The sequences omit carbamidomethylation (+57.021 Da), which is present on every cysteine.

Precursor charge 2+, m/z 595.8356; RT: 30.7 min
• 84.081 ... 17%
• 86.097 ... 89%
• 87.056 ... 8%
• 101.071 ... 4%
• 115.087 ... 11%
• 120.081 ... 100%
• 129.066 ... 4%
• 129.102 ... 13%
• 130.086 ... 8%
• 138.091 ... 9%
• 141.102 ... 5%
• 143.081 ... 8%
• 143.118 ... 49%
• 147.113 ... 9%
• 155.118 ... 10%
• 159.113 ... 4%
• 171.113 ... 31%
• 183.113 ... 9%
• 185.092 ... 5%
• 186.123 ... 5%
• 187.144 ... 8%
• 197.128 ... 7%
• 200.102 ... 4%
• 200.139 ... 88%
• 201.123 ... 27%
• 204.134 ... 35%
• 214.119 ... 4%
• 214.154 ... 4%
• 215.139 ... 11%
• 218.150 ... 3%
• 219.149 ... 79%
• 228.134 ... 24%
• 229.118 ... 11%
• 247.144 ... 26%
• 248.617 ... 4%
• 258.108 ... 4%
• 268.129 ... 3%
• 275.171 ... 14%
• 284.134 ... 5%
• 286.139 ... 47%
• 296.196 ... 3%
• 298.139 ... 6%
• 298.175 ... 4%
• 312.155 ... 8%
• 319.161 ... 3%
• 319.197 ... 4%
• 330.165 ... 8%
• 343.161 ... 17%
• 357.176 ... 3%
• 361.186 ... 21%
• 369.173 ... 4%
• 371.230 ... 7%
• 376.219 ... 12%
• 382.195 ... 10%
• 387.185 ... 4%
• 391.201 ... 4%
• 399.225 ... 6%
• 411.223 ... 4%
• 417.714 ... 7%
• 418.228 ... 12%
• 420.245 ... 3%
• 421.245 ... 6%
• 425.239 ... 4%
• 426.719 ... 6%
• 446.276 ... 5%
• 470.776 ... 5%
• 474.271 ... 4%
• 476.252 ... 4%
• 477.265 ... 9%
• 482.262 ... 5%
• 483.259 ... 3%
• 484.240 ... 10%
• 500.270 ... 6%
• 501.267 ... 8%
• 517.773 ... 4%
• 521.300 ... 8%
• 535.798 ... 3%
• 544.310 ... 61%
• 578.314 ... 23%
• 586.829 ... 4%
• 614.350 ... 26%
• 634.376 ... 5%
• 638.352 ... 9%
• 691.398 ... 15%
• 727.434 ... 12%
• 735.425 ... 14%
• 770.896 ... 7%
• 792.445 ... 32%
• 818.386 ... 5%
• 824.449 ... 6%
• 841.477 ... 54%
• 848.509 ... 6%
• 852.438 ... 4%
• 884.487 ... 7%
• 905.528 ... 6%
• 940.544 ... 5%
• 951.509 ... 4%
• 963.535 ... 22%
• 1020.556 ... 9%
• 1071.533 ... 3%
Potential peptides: not identified
Observed mass: 1189.657 Da

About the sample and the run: Recorded for this sample: method: data-dependent acquisition. The peptides result from digestion with trypsin. How were the ions fragmented? By HCD.